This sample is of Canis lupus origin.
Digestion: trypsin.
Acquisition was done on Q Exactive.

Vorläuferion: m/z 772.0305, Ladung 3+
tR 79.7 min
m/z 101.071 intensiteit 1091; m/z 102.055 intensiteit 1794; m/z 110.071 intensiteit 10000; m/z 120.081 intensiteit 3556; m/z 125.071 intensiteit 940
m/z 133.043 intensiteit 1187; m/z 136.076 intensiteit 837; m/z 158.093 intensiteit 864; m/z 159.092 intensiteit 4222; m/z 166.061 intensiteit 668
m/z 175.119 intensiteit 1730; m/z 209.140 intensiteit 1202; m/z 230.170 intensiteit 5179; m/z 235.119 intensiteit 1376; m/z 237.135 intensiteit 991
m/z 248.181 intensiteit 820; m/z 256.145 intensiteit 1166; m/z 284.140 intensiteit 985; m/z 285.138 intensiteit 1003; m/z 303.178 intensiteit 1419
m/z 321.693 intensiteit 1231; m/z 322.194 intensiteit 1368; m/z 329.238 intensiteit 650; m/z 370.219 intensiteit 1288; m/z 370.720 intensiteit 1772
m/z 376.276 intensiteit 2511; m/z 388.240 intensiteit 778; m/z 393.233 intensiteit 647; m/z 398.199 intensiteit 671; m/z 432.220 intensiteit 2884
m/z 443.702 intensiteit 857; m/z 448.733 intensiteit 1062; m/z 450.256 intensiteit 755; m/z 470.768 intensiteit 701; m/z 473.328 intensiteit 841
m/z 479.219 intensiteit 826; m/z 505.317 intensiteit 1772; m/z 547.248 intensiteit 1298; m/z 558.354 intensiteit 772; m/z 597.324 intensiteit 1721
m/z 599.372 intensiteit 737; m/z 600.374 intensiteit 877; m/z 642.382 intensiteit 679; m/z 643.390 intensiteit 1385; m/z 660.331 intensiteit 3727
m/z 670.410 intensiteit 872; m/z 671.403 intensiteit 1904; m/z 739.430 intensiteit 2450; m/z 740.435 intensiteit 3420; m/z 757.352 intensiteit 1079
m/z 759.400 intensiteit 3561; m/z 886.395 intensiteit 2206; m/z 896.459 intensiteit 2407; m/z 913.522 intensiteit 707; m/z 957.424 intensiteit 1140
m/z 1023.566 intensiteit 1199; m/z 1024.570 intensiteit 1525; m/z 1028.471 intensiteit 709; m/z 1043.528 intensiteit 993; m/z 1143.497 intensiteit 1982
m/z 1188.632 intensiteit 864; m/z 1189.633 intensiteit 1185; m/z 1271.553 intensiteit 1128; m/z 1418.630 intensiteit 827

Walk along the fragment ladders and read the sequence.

The precursor at m/z 772.0305 with charge 3+ has a neutral mass of 2313.070 Da.

We read the y series from the C-terminus, starting from water plus a proton (19.018):
y1 175.119: +156.101 = R
y(n) 303.178: +128.059 = a mass that would fit Q, or A + G
y(n) 432.220: +129.042 = E
y(n) 547.248: +115.028 = D
y(n) 660.331: +113.083 = L/I
y(n) 759.400: +99.069 = V
y(n) 896.459: +137.059 = H
y(n) 1043.528: +147.069 = F
Going from the last y ion to the whole peptide (MH+): 1270.55 = an open gap

From the N-terminus, the b series, with one proton (1.007) as its origin:
b1 393.233: +392.226 = Y with the terminal +229.16
b2 450.256: +57.023 = G
b3 597.324: +147.068 = F
b4 757.352: +160.028 = C(+57.02)
b5 886.395: +129.043 = E
b7 1028.471: +142.076 = a mass that would fit A + A
b8 1143.497: +115.026 = D
b9 1271.553: +128.056 = Q
b10 1418.630: +147.077 = F

Putting the steps together: (tmt)-YGFC(cam)E[142.076 Da]DQFHVLDE[128.059 Da]R. This is not a full sequence. Any L could be I.

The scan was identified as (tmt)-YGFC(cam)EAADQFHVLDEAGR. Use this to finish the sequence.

AA weighs 142.074, for the gap of 142.076.
AG weighs 128.059, for the gap of 128.059.
Its calculated mass is 2313.069 Da, and the precursor gives 2313.070.

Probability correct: 99%
Ion assignments:
H immonium	110.071
whole tag	230.170
y6	660.331
y7	759.400
F immonium	120.081
y4	432.220
y8	896.459
b5	886.395
b8	1143.497
E immonium	102.055
y1	175.119
b3	597.324
y3	303.178
y5	547.248
internal-HV-CO	209.140
C(cam) immonium	133.043
b9	1271.553
Q immonium	101.071
b4	757.352
y8²⁺	448.733
y9	1043.528
internal-HV	237.135
y1-NH3	158.093
Y immonium	136.076
b10	1418.630
b2	450.256
b7	1028.471
b1	393.233